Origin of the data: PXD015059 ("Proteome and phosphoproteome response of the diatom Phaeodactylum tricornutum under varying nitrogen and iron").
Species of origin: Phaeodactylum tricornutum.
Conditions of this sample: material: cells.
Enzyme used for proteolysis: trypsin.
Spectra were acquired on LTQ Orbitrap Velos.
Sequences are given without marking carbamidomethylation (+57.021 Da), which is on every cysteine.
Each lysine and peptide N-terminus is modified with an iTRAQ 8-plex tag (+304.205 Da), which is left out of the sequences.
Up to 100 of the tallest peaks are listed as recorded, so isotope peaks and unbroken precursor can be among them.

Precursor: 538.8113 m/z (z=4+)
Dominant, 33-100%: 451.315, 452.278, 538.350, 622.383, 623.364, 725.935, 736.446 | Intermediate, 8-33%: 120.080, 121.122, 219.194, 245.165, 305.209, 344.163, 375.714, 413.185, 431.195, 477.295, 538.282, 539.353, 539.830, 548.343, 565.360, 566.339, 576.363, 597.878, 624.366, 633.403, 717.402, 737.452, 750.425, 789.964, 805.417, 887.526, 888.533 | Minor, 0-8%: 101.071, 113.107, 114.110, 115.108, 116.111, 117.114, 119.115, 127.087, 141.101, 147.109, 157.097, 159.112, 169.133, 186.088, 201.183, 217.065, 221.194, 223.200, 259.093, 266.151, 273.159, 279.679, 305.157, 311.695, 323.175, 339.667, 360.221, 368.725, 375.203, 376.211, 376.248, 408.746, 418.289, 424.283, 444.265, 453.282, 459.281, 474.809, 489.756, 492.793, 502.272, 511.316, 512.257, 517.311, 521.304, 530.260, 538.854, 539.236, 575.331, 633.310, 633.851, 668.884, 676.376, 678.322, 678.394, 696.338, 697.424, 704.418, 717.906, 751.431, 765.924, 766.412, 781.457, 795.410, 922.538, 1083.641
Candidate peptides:
* FIGPPAPVM[Oxidation]SVLGDK, 99%
Mods: oxidation on M9 | Monoisotopic mass: 2151.2223 Da | Bond coverage: 11 of 14 | Order taken from the database: P5-A6, P7-V8, S10-V11
Matched peaks:
| m/z | ion |
|---|---|
| 113.107 | tag reporter |
| 114.110 | tag reporter |
| 115.108 | tag reporter |
| 116.111 | tag reporter |
| 117.114 | tag reporter |
| 119.115 | tag reporter |
| 121.122 | tag reporter |
| 305.209 | whole tag |
| 344.163 | internal PVM[Oxidation] |
| 368.725 | y4^2 |
| 424.283 | a1 |
| 431.195 | internal PVM[Oxidation]S |
| 451.315 | y1 |
| 452.278 | b1 |
| 453.282 | b1 13C |
| 530.260 | internal PVM[Oxidation]SV |
| 565.360 | b2 |
| 566.339 | y2 |
| 622.383 | b3 |
| 623.364 | y3 |
| 624.366 | y3 13C |
| 717.402 | y11^2 |
| 717.906 | y11^2 13C |
| 736.446 | y4 |
| 737.452 | y4 13C |
| 765.924 | y12^2 |
| 887.526 | b6 |
| 888.533 | b6 13C |
| 922.538 | y6 |
| 1083.641 | b8 |